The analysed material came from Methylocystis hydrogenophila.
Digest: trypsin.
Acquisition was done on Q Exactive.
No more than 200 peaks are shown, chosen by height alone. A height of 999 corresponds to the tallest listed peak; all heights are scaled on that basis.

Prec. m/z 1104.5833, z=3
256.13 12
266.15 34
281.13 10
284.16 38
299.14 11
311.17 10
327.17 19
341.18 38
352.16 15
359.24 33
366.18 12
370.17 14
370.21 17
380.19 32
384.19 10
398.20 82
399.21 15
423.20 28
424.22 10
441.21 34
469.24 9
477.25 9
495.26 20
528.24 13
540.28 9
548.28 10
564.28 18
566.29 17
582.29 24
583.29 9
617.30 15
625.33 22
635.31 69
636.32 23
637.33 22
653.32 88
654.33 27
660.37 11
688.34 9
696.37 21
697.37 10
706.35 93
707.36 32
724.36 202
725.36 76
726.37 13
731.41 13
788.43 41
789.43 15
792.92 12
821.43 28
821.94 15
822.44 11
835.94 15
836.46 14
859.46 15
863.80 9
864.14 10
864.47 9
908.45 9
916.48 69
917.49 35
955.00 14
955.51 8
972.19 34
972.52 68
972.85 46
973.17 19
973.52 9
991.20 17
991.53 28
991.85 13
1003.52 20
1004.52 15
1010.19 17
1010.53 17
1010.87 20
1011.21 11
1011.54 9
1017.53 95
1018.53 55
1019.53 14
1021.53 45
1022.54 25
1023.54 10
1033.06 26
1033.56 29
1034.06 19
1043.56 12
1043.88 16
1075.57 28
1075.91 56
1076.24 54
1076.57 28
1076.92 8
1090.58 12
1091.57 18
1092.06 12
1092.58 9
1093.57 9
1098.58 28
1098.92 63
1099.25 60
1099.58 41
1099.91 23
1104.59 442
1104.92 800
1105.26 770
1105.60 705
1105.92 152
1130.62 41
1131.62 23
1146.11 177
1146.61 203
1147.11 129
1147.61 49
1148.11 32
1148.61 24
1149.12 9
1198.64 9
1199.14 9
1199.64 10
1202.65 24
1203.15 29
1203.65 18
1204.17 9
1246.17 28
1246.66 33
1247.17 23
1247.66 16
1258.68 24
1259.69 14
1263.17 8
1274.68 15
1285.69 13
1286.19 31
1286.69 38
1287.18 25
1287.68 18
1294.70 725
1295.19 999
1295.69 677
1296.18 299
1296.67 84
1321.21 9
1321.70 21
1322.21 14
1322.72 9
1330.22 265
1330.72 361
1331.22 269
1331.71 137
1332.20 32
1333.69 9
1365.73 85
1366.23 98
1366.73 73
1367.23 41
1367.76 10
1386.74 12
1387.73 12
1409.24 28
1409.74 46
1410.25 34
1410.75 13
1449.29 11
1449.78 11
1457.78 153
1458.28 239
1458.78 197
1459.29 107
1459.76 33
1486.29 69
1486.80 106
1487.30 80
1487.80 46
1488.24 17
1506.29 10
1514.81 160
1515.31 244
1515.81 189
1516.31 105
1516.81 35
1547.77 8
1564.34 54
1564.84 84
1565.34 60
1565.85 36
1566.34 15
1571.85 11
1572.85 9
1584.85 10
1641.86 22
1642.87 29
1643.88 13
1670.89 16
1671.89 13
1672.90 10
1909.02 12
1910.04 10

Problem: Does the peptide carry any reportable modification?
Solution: No, there is none to report.

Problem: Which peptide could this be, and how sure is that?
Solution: SPVGGPSAAPSLPERPAVGPTQQLTGAGAATELAR
Reliability: 0.98

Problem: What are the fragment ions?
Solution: 256.13 = int. PSA, 266.15 = b3-H2O+, 284.16 = b3+, 299.14 = int. GGPS, 311.17 = int. PVGG, 327.17 = int. PTQ, 341.18 = b4+, 359.24 = y3+, 370.21 = a5+, 380.19 = b5-H2O+, 384.19 = int. GPTQ, 398.20 = b5+, 399.21 = b5+ isotope, 424.22 = int. PSAAP, 477.25 = b6-H2O+, 495.26 = b6+, 564.28 = b7-H2O+, 582.29 = b7+, 583.29 = b7+ isotope, 625.33 = a8+, 635.31 = b8-H2O+, 636.32 = b8-H2O+ isotope, 653.32 = b8+, 654.33 = b8+ isotope, 660.37 = y6+, 696.37 = a9+, 697.37 = a9+ isotope, 706.35 = b9-H2O+, 707.36 = b9-H2O+ isotope, 724.36 = b9+, 725.36 = b9+ isotope, 726.37 = b9+ 2nd isotope, 731.41 = y7+, 788.43 = y8+, 789.43 = y8+ isotope, 792.92 = y16++, 821.43 = b10+, 822.44 = b10+ isotope, 835.94 = b18++, 859.46 = y9+, 908.45 = b11+, 916.48 = y10+, 917.49 = y10+ isotope, 955.00 = y20++, 955.51 = y20++ isotope, 1003.52 = b12-H2O+, 1004.52 = b12-H2O+ isotope, 1010.19 = y32+++, 1010.53 = y32+++ isotope, 1010.87 = y32+++ 2nd isotope, 1017.53 = y11+, 1018.53 = y11+ isotope, 1019.53 = y11+ 2nd isotope, 1021.53 = b12+, 1022.54 = b12+ isotope, 1023.54 = b12+ 2nd isotope, 1033.06 = y21++, 1033.56 = y21++ isotope, 1034.06 = y21++ 2nd isotope, 1075.57 = y34+++, 1075.91 = y34+++ isotope, 1076.24 = y34+++ 2nd isotope, 1076.57 = y34+++ 3rd isotope, 1091.57 = b23++, 1092.06 = b23++ isotope, 1098.58 = parent-H2O+++, 1098.92 = parent-NH3+++, 1099.25 = parent-NH3+++ isotope, 1104.59 = parent+++, 1104.92 = parent+++ isotope, 1105.26 = parent+++ 2nd isotope, 1105.60 = parent+++ 3rd isotope, 1130.62 = y12+, 1131.62 = y12+ isotope, 1146.11 = y23++, 1146.61 = y23++ isotope, 1147.11 = y23++ 2nd isotope, 1147.61 = y23++ 3rd isotope, 1198.64 = b25++, 1199.14 = b25++ isotope, 1199.64 = b25++ 2nd isotope, 1202.65 = y24++, 1203.15 = y24++ isotope, 1203.65 = y24++ 2nd isotope, 1246.17 = y25++, 1258.68 = y13+, 1259.69 = y13+ isotope, 1285.69 = y26-H2O++, 1286.19 = y26-NH3++, 1286.69 = y26-NH3++ isotope, 1287.18 = y26-NH3++ 2nd isotope, 1287.68 = y26-NH3++ 3rd isotope, 1294.70 = y26++, 1295.19 = y26++ isotope, 1295.69 = y26++ 2nd isotope, 1296.18 = y26++ 3rd isotope, 1321.21 = y27-H2O++, 1321.70 = y27-NH3++, 1322.21 = y27-NH3++ isotope, 1322.72 = y27-NH3++ 2nd isotope, 1330.22 = y27++, 1330.72 = y27++ isotope, 1331.22 = y27++ 2nd isotope, 1365.73 = y28++, 1366.23 = y28++ isotope, 1366.73 = y28++ 2nd isotope, 1367.23 = y28++ 3rd isotope, 1386.74 = y14+, 1409.24 = y29++, 1409.74 = y29++ isotope, 1410.25 = y29++ 2nd isotope, 1410.75 = y29++ 3rd isotope, 1449.29 = y30-NH3++, 1449.78 = y30-NH3++ isotope, 1457.78 = y30++, 1458.28 = y30++ isotope, 1458.78 = y30++ 2nd isotope, 1459.29 = y30++ 3rd isotope, 1486.29 = y31++, 1486.80 = y31++ isotope, 1487.30 = y31++ 2nd isotope, 1487.80 = y31++ 3rd isotope, 1506.29 = y32-NH3++, 1514.81 = y32++, 1515.31 = y32++ isotope, 1515.81 = y32++ 2nd isotope, 1516.31 = y32++ 3rd isotope, 1564.34 = y33++, 1564.84 = y33++ isotope, 1565.34 = y33++ 2nd isotope, 1565.85 = y33++ 3rd isotope, 1571.85 = b17+, 1572.85 = b17+ isotope, 1584.85 = y16+, 1641.86 = y17+, 1642.87 = y17+ isotope, 1643.88 = y17+ 2nd isotope, 1670.89 = b18+, 1671.89 = b18+ isotope, 1672.90 = b18+ 2nd isotope, 1909.02 = y20+, 1910.04 = y20+ isotope